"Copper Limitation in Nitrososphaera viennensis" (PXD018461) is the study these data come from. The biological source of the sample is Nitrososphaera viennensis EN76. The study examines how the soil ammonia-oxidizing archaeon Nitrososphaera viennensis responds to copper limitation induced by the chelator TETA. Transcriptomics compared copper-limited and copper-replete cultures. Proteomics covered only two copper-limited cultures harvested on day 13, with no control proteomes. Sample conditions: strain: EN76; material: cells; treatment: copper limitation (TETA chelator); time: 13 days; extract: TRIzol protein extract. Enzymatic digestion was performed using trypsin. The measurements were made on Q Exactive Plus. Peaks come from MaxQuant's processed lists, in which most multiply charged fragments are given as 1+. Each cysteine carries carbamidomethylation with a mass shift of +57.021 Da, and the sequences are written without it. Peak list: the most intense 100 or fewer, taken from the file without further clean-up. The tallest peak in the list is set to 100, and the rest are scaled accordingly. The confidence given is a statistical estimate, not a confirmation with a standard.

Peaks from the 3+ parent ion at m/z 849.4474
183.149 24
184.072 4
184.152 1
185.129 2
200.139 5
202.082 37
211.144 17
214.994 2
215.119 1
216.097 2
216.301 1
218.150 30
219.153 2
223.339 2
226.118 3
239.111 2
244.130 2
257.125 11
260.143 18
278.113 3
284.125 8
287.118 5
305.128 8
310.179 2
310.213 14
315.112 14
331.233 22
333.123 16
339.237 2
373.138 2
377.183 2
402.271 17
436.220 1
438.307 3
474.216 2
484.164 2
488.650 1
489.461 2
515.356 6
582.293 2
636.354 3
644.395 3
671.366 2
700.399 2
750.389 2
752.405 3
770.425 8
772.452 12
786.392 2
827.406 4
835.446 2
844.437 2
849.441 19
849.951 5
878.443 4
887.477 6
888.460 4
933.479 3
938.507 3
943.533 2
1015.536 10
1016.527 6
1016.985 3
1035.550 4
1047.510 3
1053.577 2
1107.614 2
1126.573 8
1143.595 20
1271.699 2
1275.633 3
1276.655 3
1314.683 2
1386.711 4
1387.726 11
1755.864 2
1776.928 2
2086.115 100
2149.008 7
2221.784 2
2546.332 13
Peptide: (carb)-GTMKPIVYNIDKQQDQEIALAK
Estimated confidence: fairly confident
Mods: carbamylation on the N-terminus
Molecular formula: C111H184N30O36S
Precursor error: -0.3 ppm
Share of listed intensity explained: 79%
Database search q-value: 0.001
Precursor neutral mass: 2545.320 Da
Interpreted peaks: 218.150: y2 +AK, 331.233: y3 +L, 402.271: y4 +A, 515.356: y5 +I, 644.395: y6 +E, 772.452: y7 +Q, 887.477: y8 +D, 1015.536: y9 +Q, 1143.595: y10 +Q, 1271.699: y11 +K, 636.354: y11(2+), 1386.711: y12 +D, 1776.928: y15 +YNI, 938.507: y16(2+) +V, 2086.115: y18 +PI, 1107.614: y19(2+) +K, 202.082: b2 +(carb)-GT, 333.123: b3 +M, 671.366: b6 +KPI, 770.425: b7 +V, 933.479: b8 +Y, 1047.510: b9 +N, 1275.633: b11 +ID, 200.139: y2-H2O, 1126.573: y10-NH3, 184.072: b2-H2O, 315.112: b3-H2O, 752.405: b7-H2O, 305.128: a3, 2546.332: parent, 183.149: int(PI-CO), 185.129: int(IA), 211.144: int(PI), 244.130: int(DK), 257.125: int(QQ), 260.143: int(MK), 278.113: int(YN), 310.213: int(PIV), 339.237: int(KPI), 373.138: int(DQE), 377.183: int(VYN), 438.307: int(KPIV), 700.399: int(PIVYNI), 184.152: int(PI-CO) M+1, 219.153: y2 M+1